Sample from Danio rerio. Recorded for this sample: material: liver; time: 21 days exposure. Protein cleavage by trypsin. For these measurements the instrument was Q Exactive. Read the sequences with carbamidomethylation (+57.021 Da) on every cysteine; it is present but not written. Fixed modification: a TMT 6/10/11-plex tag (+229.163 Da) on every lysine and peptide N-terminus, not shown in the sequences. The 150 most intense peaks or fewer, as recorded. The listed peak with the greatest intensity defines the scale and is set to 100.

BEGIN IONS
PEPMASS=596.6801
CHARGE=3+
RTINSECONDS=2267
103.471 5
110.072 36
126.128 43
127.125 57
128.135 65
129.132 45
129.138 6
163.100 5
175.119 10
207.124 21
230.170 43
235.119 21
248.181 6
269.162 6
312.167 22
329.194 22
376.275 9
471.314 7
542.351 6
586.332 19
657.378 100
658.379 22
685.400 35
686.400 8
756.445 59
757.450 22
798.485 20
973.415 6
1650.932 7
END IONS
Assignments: b(4) at 657.378, reporter at 128.135, b(5) at 756.445, reporter at 127.125, reporter at 129.132, reporter at 126.128, intact tag at 230.170, immonium H at 110.072, y(7) at 685.400, y(3) at 329.194, y(3)-NH3 at 312.167, b(4) isotope at 658.379, b(5) isotope at 757.450, int(PH-CO) at 207.124, int(PH) at 235.119, y(8) at 798.485, y(6) at 586.332, y(1) at 175.119, y(7) isotope at 686.400, b(2) at 471.314, reporter at 129.138, b(3) at 542.351
Putative IDs:
- LQADVPHIVVGTPGR (prob. 99%)
PTMs: only the fixed ones | Chemical formula: C77[13C]4H135N22[15N]O22 | Theoretical neutral mass: 1787.0257 Da | Mass error: -4.0 ppm | Bonds covered: 9 of 14 | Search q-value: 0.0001 | Source protein: RNA helicase (eif4a1a, Q802C9) | Organism: Danio rerio | Measured neutral mass: 1787.018 Da